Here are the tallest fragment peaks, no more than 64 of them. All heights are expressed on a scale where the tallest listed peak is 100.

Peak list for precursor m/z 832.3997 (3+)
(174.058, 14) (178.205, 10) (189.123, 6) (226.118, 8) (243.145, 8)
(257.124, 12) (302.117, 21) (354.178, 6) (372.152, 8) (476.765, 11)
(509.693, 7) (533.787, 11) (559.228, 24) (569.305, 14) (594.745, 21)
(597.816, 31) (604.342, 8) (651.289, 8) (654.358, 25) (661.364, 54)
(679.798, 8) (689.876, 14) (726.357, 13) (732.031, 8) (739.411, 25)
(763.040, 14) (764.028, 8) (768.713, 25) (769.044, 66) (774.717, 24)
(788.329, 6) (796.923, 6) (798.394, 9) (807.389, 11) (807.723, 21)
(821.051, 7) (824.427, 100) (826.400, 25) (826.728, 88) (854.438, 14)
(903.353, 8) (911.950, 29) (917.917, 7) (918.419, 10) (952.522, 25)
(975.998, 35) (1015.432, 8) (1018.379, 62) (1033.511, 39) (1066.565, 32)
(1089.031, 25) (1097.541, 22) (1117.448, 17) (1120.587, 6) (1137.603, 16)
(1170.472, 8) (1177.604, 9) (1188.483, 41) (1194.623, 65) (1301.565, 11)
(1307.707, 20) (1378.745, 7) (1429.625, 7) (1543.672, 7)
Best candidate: (ac)-MQQDKDDDVALGANKYGTRSALG
Reliability: 99%
Modified residues: acetylation on the N-terminus; Theoretical neutral mass: 2494.1758 Da; Share of listed intensity explained: 84%; Cleavages seen: 18 of 22; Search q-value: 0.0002
Ions assigned: b1 (174.058) | y2 (189.123) | y5-H2O²⁺ (243.145) | internal QQ (257.124) | b2 (302.117) | internal QQD (372.152) | y9²⁺ (476.765) | b8²⁺ (509.693) | y10²⁺ (533.787) | b9²⁺ (559.228) | y11²⁺ (569.305) | b10²⁺ (594.745) | y12²⁺ (597.816) | y6 (604.342) | b11²⁺ (651.289) | y13²⁺ (654.358) | y7 (661.364) | b12²⁺ (679.798) | y14²⁺ (689.876) | y21³⁺ (732.031) | y15²⁺ (739.411) | y22³⁺ (774.717) | b6 (788.329) | y16²⁺ (796.923) | y8 (824.427) | prec-H2O³⁺ (826.400) | prec-NH3³⁺ (826.728) | y17²⁺ (854.438) | b7 (903.353) | y18²⁺ (911.950) | b16²⁺ (917.917) | b16²⁺ iso1 (918.419) | y9 (952.522) | y19²⁺ (975.998) | b8 (1018.379) | y20²⁺ (1033.511) | y10 (1066.565) | y21-NH3²⁺ (1089.031) | y21²⁺ (1097.541) | b9 (1117.448) | y11 (1137.603) | b10-H2O (1170.472) | y12-NH3 (1177.604) | b10 (1188.483) | y12 (1194.623) | b11 (1301.565) | y13 (1307.707) | y14 (1378.745) | b13 (1429.625) | b14 (1543.672)

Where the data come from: Organism(s): Physcomitrium patens. Experimental condition: material: gametophore; extract: endogenous peptides. Protease digestion: not performed. Fragment spectra were generated by HCD and measured on Q Exactive HF.